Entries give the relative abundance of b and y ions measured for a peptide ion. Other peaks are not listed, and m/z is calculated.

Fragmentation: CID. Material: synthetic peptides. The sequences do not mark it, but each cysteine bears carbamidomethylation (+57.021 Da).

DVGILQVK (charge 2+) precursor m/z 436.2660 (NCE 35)
147.113 1 y1
215.103 28 b2
244.166 1 y4^2
246.181 2 y2
272.124 6 b3
300.708 1 y5^2
329.218 1 y6^2
374.240 5 y3
378.753 1 y7^2
385.208 20 b4
487.324 40 y4
498.292 4 b5
600.408 4 y5
626.351 2 b6
657.429 100 y6
725.419 3 b7
756.498 1 y7

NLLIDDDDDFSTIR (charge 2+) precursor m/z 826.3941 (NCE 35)
288.203 2 y2
341.218 38 b3
389.251 6 y3
427.206 1 y7^2
454.302 17 b4
476.283 17 y4
484.720 3 y8^2
542.233 2 y9^2
569.329 6 b5
599.747 3 y10^2
623.351 9 y5
656.289 5 y11^2
684.356 6 b6
712.831 35 y12^2
738.378 9 y6
769.373 13 y13^2
799.383 15 b7
853.405 9 y7
914.410 5 b8
968.432 14 y8
1029.437 12 b9
1083.459 25 y9
1176.505 10 b10
1198.486 100 y10
1263.538 4 b11
1311.570 76 y11
1364.585 3 b12
1424.654 24 y12
1477.669 5 b13
1537.738 1 y13

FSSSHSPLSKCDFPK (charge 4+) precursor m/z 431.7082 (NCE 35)
122.586 1 y2^2
147.113 1 y1
196.121 1 y3^2
235.108 12 b2
244.166 3 y2
294.478 1 y7^3
317.135 6 b6^2
322.140 1 b3
332.172 1 y8^3
333.649 3 y5^2
353.514 2 b10^3
364.523 7 y9^3
365.661 1 b7^2
391.234 6 y3
393.534 7 y10^3
397.697 2 y6^2
406.857 3 b11^3
409.172 2 b4
422.203 4 b8^2
439.220 7 y11^3
441.213 1 y7^2
465.719 1 b9^2
468.231 5 y12^3
494.222 3 b13^3
497.755 100 y8^2
506.261 2 y4
526.252 81 y14^3
526.573 81 b14^3
529.767 25 b10^2
546.231 24 b5
546.281 24 y9^2
589.797 10 y10^2
633.263 1 b6
658.327 2 y11^2
666.292 2 y5
667.296 1 b12^2
701.843 1 y12^2
730.315 1 b7
740.830 1 b13^2
745.359 1 y13^2
789.356 1 b14^2
794.387 1 y6
843.400 1 b8
881.419 1 y7
930.432 1 b9
994.503 1 y8

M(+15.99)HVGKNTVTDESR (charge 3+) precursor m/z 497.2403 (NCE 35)
143.054 1 b2^2
175.119 1 y1
221.099 8 b4^2
262.151 15 y2
285.102 13 b2
285.147 13 b5^2
304.138 4 y5^2
342.168 3 b6^2
353.672 1 y6^2
384.170 23 b3
391.194 11 y3
392.692 10 b7^2
404.196 1 y7^2
441.191 2 b4
442.226 31 b8^2
461.217 6 y8^2
492.750 1 b9^2
506.221 11 y4
525.265 1 y9^2
550.264 7 b10^2
553.775 16 y10^2
569.286 6 b5
603.310 21 y11^2
607.268 100 y5
614.785 6 b11^2
658.301 1 b12^2
671.839 6 y12^2
683.329 4 b6
706.337 10 y6
784.377 2 b7
807.384 4 y7
883.445 3 b8
921.427 2 y8
984.493 1 b9
1049.522 1 y9
1106.544 1 y10

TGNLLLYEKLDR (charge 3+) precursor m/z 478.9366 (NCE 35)
159.076 8 b2
175.119 6 y1
202.119 1 y3^2
266.166 1 y4^2
273.119 9 b3
290.146 1 y2
330.687 1 y5^2
386.203 8 b4
403.230 2 y3
412.219 14 y6^2
468.761 28 y7^2
499.287 2 b5
516.790 1 b9^2
525.303 35 y8^2
531.325 2 y4
573.332 1 b10^2
581.845 49 y9^2
612.372 2 b6
630.845 13 b11^2
638.867 100 y10^2
660.367 5 y5
667.377 39 y11^2
775.435 1 b7
823.431 1 y6
904.477 1 b8
936.515 1 y7
1032.572 1 b9

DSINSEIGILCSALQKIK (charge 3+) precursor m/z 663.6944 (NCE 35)
203.066 1 b2
260.197 1 y2
315.221 1 y5^2
316.150 1 b3
388.292 1 y3
394.255 1 y7^2
430.193 1 b4
474.271 1 y8^2
516.350 1 y4
517.225 2 b5
530.813 1 y9^2
587.355 2 y10^2
615.866 6 y11^2
629.434 2 y5
646.268 6 b6
672.408 7 y12^2
700.472 1 y6
736.929 8 y13^2
759.352 1 b7
780.445 36 y14^2
787.504 1 y7
816.373 1 b8
837.466 100 y15^2
865.443 1 b16^2
894.008 36 y16^2
921.985 1 b17^2
937.524 1 y17^2
947.534 1 y8
1042.542 1 b10
1060.618 1 y9
1173.702 1 y10
1230.724 1 y11
1343.808 1 y12
1601.784 1 b15